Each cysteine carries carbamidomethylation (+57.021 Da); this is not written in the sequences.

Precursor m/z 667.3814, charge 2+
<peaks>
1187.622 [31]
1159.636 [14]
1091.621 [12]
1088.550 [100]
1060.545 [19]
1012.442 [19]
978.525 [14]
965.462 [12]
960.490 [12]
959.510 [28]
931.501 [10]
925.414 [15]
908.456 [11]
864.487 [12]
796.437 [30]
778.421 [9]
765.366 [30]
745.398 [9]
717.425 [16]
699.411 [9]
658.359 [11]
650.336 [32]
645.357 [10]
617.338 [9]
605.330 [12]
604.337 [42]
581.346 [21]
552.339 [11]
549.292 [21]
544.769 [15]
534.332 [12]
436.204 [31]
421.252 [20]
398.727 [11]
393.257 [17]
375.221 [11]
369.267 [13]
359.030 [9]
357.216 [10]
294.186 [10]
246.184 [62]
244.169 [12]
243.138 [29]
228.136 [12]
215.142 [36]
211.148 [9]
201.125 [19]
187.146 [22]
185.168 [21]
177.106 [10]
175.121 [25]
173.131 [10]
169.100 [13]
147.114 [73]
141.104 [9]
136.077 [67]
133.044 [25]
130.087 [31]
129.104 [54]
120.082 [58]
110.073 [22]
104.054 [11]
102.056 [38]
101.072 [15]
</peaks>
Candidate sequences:
* LELNFLPTTGTK (99%)
Modified residues: none; Calculated mass: 1332.7289 Da; Mass error: +14.5 ppm; Bond coverage: 6 of 11; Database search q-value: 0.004; Source protein: 26S proteasome non-ATPase regulatory subunit 8 (PSMD8, P48556); Taxon: Homo sapiens; Order not fixed by the main ion series: L1-E2, P7-T11
Annotated peaks: E immonium (102.056); F immonium (120.082); y1-H2O (129.104); y1-NH3 (130.087); y1 (147.114); a2 (215.142); b2 (243.138); y6 (604.337); b5 (617.338); precursor-H2O++ (658.359); y7-H2O (699.411); y7 (717.425); y8 (864.487); y9 (978.525); y10 (1091.621); b11 (1187.622)

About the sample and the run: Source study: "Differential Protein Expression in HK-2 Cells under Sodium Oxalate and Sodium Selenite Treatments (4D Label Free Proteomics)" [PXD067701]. Species: Homo sapiens. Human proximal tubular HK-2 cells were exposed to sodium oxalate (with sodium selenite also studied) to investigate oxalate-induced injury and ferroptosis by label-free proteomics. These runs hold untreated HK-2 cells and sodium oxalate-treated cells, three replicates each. Sample details: strain: HK-2; material: cells. Proteolysis was carried out with trypsin. Data were collected with HCD fragmentation on Q Exactive.